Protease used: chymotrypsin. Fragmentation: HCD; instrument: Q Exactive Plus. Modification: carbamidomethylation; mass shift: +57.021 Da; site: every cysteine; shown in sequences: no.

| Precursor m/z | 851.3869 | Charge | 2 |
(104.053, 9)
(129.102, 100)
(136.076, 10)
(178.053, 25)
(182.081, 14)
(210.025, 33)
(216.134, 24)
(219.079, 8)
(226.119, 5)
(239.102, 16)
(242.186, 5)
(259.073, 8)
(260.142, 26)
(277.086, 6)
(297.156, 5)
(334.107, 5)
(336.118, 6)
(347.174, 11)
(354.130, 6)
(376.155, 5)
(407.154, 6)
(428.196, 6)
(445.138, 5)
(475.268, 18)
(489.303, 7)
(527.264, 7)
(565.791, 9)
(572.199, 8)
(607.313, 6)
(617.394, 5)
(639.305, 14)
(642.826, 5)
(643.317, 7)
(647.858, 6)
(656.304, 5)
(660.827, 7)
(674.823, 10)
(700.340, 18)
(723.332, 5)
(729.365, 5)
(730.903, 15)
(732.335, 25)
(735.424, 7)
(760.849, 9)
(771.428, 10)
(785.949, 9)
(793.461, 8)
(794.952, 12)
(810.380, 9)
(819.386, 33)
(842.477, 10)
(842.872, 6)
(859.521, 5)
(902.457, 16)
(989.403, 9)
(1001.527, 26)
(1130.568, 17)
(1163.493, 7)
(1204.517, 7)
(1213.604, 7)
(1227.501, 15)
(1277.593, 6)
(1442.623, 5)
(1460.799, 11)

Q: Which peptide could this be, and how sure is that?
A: MKSKPGAAMVEM[Oxidation]ADGY - firm

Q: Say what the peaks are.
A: 182.08: y1 | 239.10: y2 | 354.13: y3 | 572.20: y5 | 1227.50: y12 | 1442.62: y14 | 260.14: b2 | 347.17: b3 | 475.27: b4 | 902.46: b9 | 1001.53: b10 | 1130.57: b11 | 565.79: b11++ | 1277.59: b12 | 639.31: b12++ | 674.82: b13++ | 732.34: b14++ | 760.85: b15++ | 336.12: y3-H2O | 407.15: y4-H2O | 1213.60: b12-CH4SO | 723.33: b14-H2O++ | 819.39: p-CH4SO++ | 842.87: p-NH3++ | 226.12: PGA internal | 297.16: PGAA internal | 334.11: M[Oxidation]AD internal | 376.16: VEM[Oxidation] internal | 428.20: PGAAM internal | 527.26: PGAAMV internal | 104.05: immonium M | 136.08: immonium Y
Further peaks fit a co-eluting peptide: IKGSGTAEVELKKGATL/2 at m/z 851.49, with 242.19: b2 | 489.30: y5 | 617.39: y6 | 859.52: y8 | 1460.80: y15